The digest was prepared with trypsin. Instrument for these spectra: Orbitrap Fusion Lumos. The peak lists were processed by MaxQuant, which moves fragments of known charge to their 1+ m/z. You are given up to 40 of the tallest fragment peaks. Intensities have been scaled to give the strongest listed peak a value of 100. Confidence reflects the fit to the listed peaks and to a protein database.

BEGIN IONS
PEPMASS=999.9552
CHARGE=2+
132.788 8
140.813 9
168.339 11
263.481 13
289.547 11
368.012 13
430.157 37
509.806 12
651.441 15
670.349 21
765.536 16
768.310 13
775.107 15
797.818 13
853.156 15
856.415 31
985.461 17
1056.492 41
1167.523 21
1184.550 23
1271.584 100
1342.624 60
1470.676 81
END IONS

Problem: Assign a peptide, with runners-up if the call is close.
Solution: DAQDVQASQAEADQQQTR[Label:13C(6)15N(4)] (confidence 0.99)

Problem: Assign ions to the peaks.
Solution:
430.157,b4+
670.349,y5+
856.415,y7+
985.461,y8+
1056.492,y9+
1167.523,y10-NH3+
1184.550,y10+
1271.584,y11+
1342.624,y12+
1470.676,y13+